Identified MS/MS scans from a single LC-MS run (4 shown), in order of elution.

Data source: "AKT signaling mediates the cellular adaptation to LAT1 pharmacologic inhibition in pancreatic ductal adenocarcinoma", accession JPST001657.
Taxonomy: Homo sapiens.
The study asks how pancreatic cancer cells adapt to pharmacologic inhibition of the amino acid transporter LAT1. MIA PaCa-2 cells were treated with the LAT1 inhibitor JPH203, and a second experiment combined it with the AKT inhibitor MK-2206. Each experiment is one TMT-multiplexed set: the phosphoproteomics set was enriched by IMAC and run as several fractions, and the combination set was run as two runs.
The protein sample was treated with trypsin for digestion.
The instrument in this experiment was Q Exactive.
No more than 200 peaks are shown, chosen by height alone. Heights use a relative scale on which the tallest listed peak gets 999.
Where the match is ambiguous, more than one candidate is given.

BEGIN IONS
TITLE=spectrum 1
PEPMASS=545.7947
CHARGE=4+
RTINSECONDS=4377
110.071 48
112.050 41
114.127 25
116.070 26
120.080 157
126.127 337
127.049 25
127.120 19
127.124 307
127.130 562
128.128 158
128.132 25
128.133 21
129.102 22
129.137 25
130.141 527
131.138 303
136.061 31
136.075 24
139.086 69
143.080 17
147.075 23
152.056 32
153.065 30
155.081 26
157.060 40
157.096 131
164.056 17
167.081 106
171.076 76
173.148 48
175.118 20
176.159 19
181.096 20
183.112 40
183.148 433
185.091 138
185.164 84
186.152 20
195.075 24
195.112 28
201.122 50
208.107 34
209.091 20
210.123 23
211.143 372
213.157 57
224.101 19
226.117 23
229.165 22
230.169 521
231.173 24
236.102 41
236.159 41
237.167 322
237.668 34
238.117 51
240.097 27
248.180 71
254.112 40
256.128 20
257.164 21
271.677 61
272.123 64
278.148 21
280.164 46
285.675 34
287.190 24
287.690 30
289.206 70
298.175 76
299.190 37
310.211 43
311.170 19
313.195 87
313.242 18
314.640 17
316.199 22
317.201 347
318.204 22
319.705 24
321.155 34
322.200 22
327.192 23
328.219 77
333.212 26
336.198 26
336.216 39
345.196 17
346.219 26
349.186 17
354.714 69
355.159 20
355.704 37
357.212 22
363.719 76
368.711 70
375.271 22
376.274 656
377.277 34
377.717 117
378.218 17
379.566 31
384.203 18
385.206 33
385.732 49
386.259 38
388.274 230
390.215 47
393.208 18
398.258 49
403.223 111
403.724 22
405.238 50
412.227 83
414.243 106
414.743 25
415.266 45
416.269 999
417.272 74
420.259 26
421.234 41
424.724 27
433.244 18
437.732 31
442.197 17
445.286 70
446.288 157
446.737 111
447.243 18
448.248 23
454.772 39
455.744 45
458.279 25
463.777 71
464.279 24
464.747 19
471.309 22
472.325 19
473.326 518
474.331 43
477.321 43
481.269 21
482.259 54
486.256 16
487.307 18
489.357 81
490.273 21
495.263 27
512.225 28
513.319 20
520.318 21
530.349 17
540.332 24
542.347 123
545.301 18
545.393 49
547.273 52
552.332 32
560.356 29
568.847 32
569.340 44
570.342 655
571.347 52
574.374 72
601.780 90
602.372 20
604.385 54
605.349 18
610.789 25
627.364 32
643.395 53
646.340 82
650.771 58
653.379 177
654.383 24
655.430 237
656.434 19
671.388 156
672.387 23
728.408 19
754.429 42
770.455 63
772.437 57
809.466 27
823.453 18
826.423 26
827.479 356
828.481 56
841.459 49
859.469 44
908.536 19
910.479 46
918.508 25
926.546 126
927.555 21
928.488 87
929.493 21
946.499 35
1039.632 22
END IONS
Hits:
* (tmt)-SVPGTTSSPLVGDIS(ph)PK(tmt), 0.99
Fragment ions:
mz,ion
126.127,tag reporter
127.120,tag reporter
127.124,tag reporter
127.130,tag reporter
128.128,tag reporter
128.132,tag reporter
128.133,tag reporter
129.102,VG-CO internal
129.137,tag reporter
130.141,tag reporter
131.138,tag reporter
155.081,PG internal
157.096,VG internal
167.081,SP-H2O internal
183.148,PL-CO internal
185.091,SP internal
185.164,LV-CO internal
211.143,PL internal
213.157,LV internal
230.169,tag ion
231.173,tag ion M+1
237.167,y2++
237.668,y2++ M+1
238.117,PGT-H2O internal
254.112,SSP-H2O internal
256.128,PGT internal
271.677,y3-H3PO4++
272.123,SSP internal
280.164,SPL-H2O internal
289.206,a1
298.175,SPL internal
310.211,PLV internal
317.201,b1
318.204,b1 M+1
328.219,y4-H3PO4++
376.274,y1
377.277,y1 M+1
385.206,SSPL internal
385.732,y5-H3PO4++
388.274,a2
398.258,b2-H2O
414.243,y6-H3PO4++
414.743,y6-H3PO4++ M+1
416.269,b2
417.272,b2 M+1
463.777,y7-H3PO4++
464.279,y7-H3PO4++ M+1
473.326,y2
474.331,y2 M+1
482.259,PLVGD internal
513.319,b3
520.318,y8-H3PO4++
542.347,y3-H3PO4
552.332,b4-H2O
568.847,y9-H3PO4++
570.342,b4
571.347,b4 M+1
643.395,a5
653.379,b5-H2O
654.383,b5-H2O M+1
655.430,y4-H3PO4
656.434,y4-H3PO4 M+1
671.388,b5
672.387,b5 M+1
754.429,b6-H2O
770.455,y5-H3PO4
772.437,b6
827.479,y6-H3PO4
828.481,y6-H3PO4 M+1
841.459,b7-H2O
859.469,b7
918.508,a8
926.546,y7-H3PO4
927.555,y7-H3PO4 M+1
928.488,b8-H2O
929.493,b8-H2O M+1
946.499,b8
1039.632,y8-H3PO4

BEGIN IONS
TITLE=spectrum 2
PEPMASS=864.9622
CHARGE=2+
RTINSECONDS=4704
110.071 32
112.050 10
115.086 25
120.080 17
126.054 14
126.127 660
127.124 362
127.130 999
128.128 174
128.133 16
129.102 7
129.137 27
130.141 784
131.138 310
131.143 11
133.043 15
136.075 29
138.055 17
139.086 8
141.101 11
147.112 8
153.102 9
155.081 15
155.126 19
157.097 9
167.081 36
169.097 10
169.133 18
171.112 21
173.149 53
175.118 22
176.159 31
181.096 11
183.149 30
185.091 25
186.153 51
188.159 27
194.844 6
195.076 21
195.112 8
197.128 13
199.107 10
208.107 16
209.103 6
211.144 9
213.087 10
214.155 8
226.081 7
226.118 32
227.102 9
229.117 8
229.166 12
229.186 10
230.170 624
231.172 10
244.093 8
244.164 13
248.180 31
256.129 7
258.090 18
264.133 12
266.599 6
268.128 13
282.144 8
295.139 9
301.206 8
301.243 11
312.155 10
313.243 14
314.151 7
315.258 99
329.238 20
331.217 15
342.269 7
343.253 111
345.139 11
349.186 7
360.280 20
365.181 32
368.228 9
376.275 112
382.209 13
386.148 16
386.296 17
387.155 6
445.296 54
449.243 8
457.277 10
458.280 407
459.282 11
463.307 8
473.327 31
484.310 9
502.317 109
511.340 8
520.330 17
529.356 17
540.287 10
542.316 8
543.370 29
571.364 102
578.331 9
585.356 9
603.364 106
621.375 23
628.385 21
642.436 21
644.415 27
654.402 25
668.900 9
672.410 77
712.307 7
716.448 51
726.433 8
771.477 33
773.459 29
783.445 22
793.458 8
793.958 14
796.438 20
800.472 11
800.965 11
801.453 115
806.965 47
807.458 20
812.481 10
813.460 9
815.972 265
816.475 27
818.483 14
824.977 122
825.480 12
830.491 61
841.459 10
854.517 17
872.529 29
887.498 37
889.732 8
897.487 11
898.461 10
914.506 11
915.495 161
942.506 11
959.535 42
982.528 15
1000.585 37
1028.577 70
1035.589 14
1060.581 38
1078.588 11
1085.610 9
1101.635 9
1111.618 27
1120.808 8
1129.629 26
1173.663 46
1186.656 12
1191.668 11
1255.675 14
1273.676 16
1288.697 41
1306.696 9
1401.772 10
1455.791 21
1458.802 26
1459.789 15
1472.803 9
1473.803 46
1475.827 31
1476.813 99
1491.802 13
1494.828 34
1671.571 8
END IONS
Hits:
* (tmt)-LDLTENLTGS(ph)K(tmt), 0.98
Fragment ions:
mz,ion
126.127,tag reporter
127.124,tag reporter
127.130,tag reporter
128.128,tag reporter
128.133,tag reporter
129.137,tag reporter
130.141,tag reporter
131.138,tag reporter
131.143,tag reporter
226.081,EN-H2O internal
229.117,DL internal
230.170,tag ion
231.172,tag ion M+1
244.093,EN internal
315.258,a1
343.253,b1
345.139,TEN internal
376.275,y1
445.296,y2-H3PO4
458.280,b2
459.282,b2 M+1
502.317,y3-H3PO4
543.370,a3
571.364,b3
603.364,y4-H3PO4
644.415,a4
654.402,b4-H2O
672.410,b4
716.448,y5-H3PO4
773.459,a5
783.445,b5-H2O
801.453,b5
815.972,p-H3PO4++
816.475,p-H3PO4++ M+1
830.491,y6-H3PO4
887.498,a6
897.487,b6-H2O
898.461,b6-NH3
915.495,b6
959.535,y7-H3PO4
1000.585,a7
1028.577,b7
1060.581,y8-H3PO4
1101.635,a8
1111.618,b8-H2O
1129.629,b8
1173.663,y9-H3PO4
1186.656,b9
1255.675,b10-H3PO4
1288.697,y10-H3PO4

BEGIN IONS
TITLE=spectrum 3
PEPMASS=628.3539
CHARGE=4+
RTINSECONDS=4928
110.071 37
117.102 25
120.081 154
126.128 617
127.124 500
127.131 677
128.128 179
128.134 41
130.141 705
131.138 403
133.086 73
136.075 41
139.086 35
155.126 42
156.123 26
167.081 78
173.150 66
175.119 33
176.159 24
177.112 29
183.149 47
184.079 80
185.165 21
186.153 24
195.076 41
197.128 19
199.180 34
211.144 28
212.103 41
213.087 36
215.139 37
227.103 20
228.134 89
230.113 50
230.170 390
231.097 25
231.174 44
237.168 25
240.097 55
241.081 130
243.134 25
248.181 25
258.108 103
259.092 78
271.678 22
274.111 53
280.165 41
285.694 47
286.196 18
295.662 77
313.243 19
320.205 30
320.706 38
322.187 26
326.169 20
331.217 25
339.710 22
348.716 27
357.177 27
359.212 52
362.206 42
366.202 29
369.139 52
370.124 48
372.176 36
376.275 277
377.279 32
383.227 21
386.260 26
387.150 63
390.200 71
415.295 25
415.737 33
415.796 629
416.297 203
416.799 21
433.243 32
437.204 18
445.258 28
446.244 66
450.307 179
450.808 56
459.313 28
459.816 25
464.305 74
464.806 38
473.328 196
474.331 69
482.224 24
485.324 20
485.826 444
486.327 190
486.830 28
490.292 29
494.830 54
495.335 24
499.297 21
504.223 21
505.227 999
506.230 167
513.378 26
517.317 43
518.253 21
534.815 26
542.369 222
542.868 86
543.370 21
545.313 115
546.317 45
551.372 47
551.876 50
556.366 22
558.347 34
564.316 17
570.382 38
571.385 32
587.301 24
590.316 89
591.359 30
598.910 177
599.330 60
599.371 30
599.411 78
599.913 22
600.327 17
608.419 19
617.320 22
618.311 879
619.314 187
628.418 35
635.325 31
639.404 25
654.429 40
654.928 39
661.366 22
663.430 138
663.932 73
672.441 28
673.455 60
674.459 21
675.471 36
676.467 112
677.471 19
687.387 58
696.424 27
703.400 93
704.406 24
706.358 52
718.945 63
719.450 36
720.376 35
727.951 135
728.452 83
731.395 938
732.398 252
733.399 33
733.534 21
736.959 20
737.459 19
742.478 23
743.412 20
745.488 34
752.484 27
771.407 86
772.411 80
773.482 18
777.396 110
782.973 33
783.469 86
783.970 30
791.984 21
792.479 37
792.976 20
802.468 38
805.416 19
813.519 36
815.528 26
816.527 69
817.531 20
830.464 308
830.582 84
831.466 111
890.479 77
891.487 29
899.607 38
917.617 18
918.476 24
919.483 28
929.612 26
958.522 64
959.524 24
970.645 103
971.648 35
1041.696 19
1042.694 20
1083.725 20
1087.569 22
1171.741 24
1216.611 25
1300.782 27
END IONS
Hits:
* (tmt)-C(cam)DILVQEELLAS(ph)PK(tmt)K(tmt), 0.99
Fragment ions:
mz,ion
126.128,tag reporter
127.124,tag reporter
127.131,tag reporter
128.128,tag reporter
128.134,tag reporter
130.141,tag reporter
131.138,tag reporter
215.139,EL-CO internal
228.134,VQ internal
230.113,QE-CO internal
230.170,tag ion
231.097,EE-CO internal
231.174,tag ion M+1
240.097,QE-H2O internal
241.081,EE-H2O internal
243.134,EL internal
258.108,QE internal
259.092,EE internal
357.177,VQE internal
362.206,a1
369.139,QEE-H2O internal
372.176,EEL internal
376.275,y1
377.279,y1 M+1
387.150,QEE internal
390.200,b1
415.796,y3++
416.297,y3++ M+1
416.799,y3++ M+2
450.307,y4-H3PO4++
450.808,y4-H3PO4++ M+1
485.826,y5-H3PO4++
486.327,y5-H3PO4++ M+1
486.830,y5-H3PO4++ M+2
490.292,y4-H2O++
499.297,y4++
505.227,b2
506.230,b2 M+1
534.815,y5++
542.369,y6-H3PO4++
542.868,y6-H3PO4++ M+1
543.370,y6-H3PO4++ M+2
590.316,a3
591.359,y6++
598.910,y7-H3PO4++
599.411,y7-H3PO4++ M+1
599.913,y7-H3PO4++ M+2
618.311,b3
619.314,b3 M+1
663.430,y8-H3PO4++
663.932,y8-H3PO4++ M+1
703.400,a4
704.406,a4 M+1
727.951,y9-H3PO4++
728.452,y9-H3PO4++ M+1
731.395,b4
732.398,b4 M+1
733.399,b4 M+2
733.534,y2
791.984,y10-H3PO4++
792.479,y10-H3PO4++ M+1
792.976,y10-H3PO4++ M+2
802.468,a5
830.464,b5
830.582,y3
831.466,b5 M+1
899.607,y4-H3PO4
958.522,b6
959.524,b6 M+1
970.645,y5-H3PO4
971.648,y5-H3PO4 M+1
1083.725,y6-H3PO4
1087.569,b7
1216.611,b8

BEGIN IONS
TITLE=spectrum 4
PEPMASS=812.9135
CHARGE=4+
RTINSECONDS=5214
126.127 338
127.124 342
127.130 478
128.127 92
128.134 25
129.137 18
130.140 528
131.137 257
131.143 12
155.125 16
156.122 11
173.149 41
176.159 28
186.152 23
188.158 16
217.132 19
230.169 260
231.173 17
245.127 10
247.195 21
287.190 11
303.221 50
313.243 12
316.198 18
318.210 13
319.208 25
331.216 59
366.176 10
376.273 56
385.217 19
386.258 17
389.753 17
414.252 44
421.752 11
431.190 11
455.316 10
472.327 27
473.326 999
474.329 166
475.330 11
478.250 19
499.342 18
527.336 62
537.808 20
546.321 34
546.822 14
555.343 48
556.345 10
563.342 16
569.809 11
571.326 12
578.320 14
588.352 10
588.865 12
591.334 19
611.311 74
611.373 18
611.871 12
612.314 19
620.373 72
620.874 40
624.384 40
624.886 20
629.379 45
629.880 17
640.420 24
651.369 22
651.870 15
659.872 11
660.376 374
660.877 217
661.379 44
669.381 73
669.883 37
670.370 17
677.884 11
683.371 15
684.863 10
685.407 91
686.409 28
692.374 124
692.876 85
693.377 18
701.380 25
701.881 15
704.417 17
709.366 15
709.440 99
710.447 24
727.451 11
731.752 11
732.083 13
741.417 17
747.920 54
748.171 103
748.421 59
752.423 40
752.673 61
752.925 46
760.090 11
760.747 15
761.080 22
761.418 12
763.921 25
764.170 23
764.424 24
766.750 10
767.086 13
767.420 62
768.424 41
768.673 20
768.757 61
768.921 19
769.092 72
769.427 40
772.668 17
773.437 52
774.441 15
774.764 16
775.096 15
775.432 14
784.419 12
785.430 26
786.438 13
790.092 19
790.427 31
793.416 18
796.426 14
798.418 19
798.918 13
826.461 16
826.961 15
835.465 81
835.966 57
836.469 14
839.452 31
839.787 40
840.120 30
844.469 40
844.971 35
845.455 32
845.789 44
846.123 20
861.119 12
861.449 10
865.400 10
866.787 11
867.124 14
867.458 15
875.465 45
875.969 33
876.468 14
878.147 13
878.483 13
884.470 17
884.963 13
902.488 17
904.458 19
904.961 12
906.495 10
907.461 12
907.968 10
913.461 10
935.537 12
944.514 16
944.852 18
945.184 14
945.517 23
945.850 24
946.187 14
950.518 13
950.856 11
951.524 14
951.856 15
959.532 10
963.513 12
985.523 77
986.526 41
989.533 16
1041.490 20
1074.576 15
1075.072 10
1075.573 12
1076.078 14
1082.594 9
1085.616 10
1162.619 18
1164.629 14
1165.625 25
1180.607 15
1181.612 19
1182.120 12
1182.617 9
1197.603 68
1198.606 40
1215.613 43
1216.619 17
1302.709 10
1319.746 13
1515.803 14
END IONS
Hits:
* (tmt)-TM(ox)IIS(ph)PERLDPFADGGK(tmt)T(ph)PDPK(tmt), 0.99
Fragment ions:
mz,ion
126.127,tag reporter
127.124,tag reporter
127.130,tag reporter
128.127,tag reporter
128.134,tag reporter
129.137,tag reporter
130.140,tag reporter
131.137,tag reporter
131.143,tag reporter
230.169,tag ion
231.173,tag ion M+1
303.221,a1
331.216,b1
376.273,y1
385.217,RLD internal
414.252,b2-CH4SO
431.190,DPFA internal
455.316,y2-H2O
473.326,y2
474.329,y2 M+1
475.330,y2 M+2
478.250,b2
527.336,b3-CH4SO
563.342,a3
571.326,y3-NH3
578.320,b8-H3PO4++
588.352,y3
591.334,b3
611.311,PERLD internal
612.314,PERLD internal M+1
620.373,y8-H3PO4++
620.874,y8-H3PO4++ M+1
640.420,b4-CH4SO
677.884,y9-H3PO4++
685.407,y4
686.409,y4 M+1
692.374,b10-H3PO4++
692.876,b10-H3PO4++ M+1
693.377,b10-H3PO4++ M+2
704.417,b4
773.437,b5-H3PO4
774.441,b5-H3PO4 M+1
835.465,y12-H3PO4++
835.966,y12-H3PO4++ M+1
836.469,y12-H3PO4++ M+2
907.461,b14-H3PO4++
907.968,b14-H3PO4++ M+1
1180.607,y17-H2O++